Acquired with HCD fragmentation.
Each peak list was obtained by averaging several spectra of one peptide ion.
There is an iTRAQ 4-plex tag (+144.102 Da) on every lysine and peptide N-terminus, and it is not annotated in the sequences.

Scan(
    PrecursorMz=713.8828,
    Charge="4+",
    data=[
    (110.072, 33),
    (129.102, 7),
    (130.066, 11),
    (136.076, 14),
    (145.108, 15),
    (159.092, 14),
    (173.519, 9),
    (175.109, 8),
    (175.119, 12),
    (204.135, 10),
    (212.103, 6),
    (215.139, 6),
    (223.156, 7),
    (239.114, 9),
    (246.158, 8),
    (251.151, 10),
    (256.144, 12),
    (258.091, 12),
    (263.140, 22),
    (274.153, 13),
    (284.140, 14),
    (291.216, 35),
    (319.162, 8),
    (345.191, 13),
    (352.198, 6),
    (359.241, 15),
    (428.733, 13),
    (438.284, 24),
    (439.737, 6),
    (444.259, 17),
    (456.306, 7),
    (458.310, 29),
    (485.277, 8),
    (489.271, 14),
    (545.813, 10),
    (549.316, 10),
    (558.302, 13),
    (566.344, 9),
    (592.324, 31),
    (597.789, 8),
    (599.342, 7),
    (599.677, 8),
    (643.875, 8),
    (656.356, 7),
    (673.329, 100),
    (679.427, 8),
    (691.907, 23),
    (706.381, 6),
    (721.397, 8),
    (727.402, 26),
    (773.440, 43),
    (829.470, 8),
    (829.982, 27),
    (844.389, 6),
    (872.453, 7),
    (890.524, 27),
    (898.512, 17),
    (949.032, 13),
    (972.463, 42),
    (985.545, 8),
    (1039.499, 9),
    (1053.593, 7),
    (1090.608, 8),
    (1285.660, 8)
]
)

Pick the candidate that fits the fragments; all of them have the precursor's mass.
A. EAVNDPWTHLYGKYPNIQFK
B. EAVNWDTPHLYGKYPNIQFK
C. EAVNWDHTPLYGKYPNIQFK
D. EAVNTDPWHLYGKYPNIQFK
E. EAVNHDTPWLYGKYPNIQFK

Option: A; peptide: EAVNDPWTHLYGKYPNIQFK.

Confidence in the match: 99%
Fragment annotation:
* 110.07 = immonium H
* 136.08 = immonium Y
* 145.11 = intact tag
* 159.09 = immonium W
* 212.10 = int. PN
* 223.16 = int. HL-CO
* 239.11 = int. TH
* 246.16 = a1+
* 251.15 = int. HL
* 256.14 = int. PW-CO
* 274.15 = b1+
* 284.14 = int. PW
* 291.22 = y1+
* 345.19 = b2+
* 352.20 = int. THL
* 438.28 = y2+
* 444.26 = b3+
* 549.32 = y3-NH3+
* 558.30 = b4+
* 566.34 = y3+
* 597.79 = b9++
* 599.34 = y12+++
* 599.68 = y12+++ iso1
* 656.36 = int. YGKY
* 673.33 = b5+
* 679.43 = y4+
* 691.91 = y9++
* 727.40 = y15+++
* 773.44 = y10++
* 829.98 = y11++
* 890.52 = y6+
* 898.51 = y12++
* 949.03 = y13++
* 1039.50 = b8-H2O+
* 1053.59 = y7+
* 1090.61 = y15++